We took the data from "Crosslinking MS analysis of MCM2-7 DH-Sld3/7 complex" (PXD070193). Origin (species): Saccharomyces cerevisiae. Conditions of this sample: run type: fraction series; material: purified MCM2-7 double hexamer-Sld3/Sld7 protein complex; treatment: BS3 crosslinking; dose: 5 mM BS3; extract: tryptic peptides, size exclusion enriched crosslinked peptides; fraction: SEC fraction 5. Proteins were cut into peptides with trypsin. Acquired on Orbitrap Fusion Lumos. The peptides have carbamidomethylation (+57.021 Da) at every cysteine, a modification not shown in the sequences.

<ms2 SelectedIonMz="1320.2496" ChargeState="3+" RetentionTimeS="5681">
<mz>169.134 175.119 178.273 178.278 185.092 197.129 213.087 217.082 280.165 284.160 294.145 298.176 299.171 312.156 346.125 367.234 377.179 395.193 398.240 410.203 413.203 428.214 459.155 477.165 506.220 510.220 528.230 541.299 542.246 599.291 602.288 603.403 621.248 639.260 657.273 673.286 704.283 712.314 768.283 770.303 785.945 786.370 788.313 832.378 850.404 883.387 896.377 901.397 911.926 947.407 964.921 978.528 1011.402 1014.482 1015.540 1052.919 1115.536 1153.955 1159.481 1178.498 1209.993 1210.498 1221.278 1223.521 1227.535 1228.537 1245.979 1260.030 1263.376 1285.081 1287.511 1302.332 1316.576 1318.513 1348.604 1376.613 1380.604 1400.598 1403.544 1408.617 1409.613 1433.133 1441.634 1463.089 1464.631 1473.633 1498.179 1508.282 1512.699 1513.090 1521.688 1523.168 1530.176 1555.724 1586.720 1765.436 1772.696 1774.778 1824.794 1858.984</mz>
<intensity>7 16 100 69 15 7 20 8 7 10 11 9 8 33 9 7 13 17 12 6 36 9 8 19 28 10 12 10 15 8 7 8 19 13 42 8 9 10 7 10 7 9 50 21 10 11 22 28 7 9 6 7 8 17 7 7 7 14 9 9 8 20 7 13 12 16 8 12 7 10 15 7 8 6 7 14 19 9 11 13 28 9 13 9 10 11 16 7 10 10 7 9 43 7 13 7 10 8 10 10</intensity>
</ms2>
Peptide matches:
#1 DPVTDEMILEGGALVLADNGICCIDEFDKM[+15.9949]DESDR 99%
Calculated mass: 3957.7264 Da | Mass error: +0.1 ppm | Intensity explained: 46% | Bond coverage: 18 of 34 | Protein: DNA replication licensing factor MCM7 (MCM7, P38132) | Measured neutral mass: 3957.727 Da
Fragment assignments:
| m/z | ion |
|---|---|
| 175.119 | y1 |
| 185.092 | a2 |
| 213.087 | b2 |
| 280.165 | int. PVT-18 |
| 284.160 | a3 |
| 294.145 | b3-18 |
| 298.176 | int. PVT |
| 299.171 | int. GGAL |
| 312.156 | b3 |
| 346.125 | int. TDE |
| 377.179 | y3 |
| 395.193 | b4-18 |
| 413.203 | b4 |
| 477.165 | int. TDEM |
| 506.220 | y4 |
| 510.220 | b5-18 |
| 528.230 | b5 |
| 542.246 | int. PVTDE |
| 621.248 | y5 |
| 639.260 | b6-18 |
| 657.273 | b6 |
| 673.286 | int. PVTDEM |
| 704.283 | y6-64 |
| 768.283 | y6 |
| 770.303 | b7-18 |
| 788.313 | b7 |
| 832.378 | y7-64 |
| 883.387 | b8-18 |
| 896.377 | y7 |
| 901.397 | b8 |
| 947.407 | y8-64 |
| 1011.402 | y8 |
| 1014.482 | b9 |
| 1209.993 | y20^2 |
| 1210.498 | y20^2+i |
| 1223.521 | y10-64 |
| 1287.511 | y10 |
| 1376.613 | y25-64^2 |
| 1408.617 | y25^2 |
| 1464.631 | y26-17^2 |